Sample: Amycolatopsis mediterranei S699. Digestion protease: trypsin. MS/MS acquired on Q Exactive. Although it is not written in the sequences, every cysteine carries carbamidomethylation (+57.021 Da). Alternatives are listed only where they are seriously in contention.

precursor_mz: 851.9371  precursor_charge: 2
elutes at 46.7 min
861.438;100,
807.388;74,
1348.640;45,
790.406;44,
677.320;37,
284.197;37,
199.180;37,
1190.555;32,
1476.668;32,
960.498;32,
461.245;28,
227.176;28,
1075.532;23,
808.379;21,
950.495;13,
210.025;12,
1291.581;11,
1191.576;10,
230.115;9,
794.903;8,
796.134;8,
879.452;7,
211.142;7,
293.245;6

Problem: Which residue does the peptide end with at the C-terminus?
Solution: The residue is arginine (R).

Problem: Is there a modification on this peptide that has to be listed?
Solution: Modifications to report: none.

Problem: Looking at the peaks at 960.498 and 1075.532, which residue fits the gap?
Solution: Gap of 115.034 observed, consistent with residue mass 115.027 for aspartate (D).

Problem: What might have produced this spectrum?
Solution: LLGAGTDDVALTDNATR
Certainty: almost certain, 99%

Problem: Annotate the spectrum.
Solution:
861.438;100 y8,
807.388;74 ?,
1348.640;45 y13,
790.406;44 y7,
677.320;37 y6,
284.197;37 b3,
199.180;37 a2,
1190.555;32 y11,
1476.668;32 y15,
960.498;32 y9,
461.245;28 y4,
227.176;28 b2,
1075.532;23 y10,
808.379;21 ?,
950.495;13 ?,
210.025;12 ?,
1291.581;11 ?,
1191.576;10 ?,
230.115;9 internal AGT,
794.903;8 ?,
796.134;8 ?,
879.452;7 ?,
211.142;7 ?,
293.245;6 ?

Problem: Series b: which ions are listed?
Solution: b2 and b3.

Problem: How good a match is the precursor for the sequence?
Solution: The theoretical m/z is 851.9339, which gives an error of +3.7 ppm.

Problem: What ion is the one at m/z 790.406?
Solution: m/z 790.406 is identified as y7, representing the last 7 residues (LTDNATR), charge 1+.

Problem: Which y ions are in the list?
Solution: y4, y6, y7, y8, y9, y10, y11, y13 and y15.